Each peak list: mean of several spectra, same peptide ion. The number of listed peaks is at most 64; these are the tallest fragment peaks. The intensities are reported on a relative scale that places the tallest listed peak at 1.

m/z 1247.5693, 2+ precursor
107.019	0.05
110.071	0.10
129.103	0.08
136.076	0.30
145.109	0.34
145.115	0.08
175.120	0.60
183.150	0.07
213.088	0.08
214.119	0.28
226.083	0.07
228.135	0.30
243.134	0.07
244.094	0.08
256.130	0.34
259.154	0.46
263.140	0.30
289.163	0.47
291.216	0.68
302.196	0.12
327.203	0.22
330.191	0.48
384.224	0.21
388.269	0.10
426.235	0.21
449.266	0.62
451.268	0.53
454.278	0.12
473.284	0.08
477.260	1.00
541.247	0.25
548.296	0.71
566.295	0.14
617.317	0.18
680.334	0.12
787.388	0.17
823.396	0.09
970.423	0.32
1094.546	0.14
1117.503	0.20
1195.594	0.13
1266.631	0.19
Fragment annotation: 175.12: y1+ | 451.27: y3+ | 566.30: y4+ | 823.40: y6+ | 1094.55: y9+ | 1195.59: y10+ | 1266.63: y11+ | 259.15: b1+ | 330.19: b2+ | 477.26: b3+ | 548.30: b4+ | 970.42: b7+ | 302.20: a2+ | 449.27: a3+ | 136.08: Y immonium | 145.11: cleaved tag
Best candidate: [iTRAQ4plex]-NAFAC[Carbamidomethyl]FDEEATGTIQEDYLR, confident
Modifications: an iTRAQ 4-plex tag on the N-terminus and carbamidomethylation on C5
Chemical formula: C105[13C]3H160N27[15N]O38S
Explained intensity: 56%
Residues the ladder does not order: C5-D7, G12-I14, Q15-E16, Y18-L19

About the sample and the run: The sample was obtained from Plasmodium falciparum. Ions fragmented via HCD.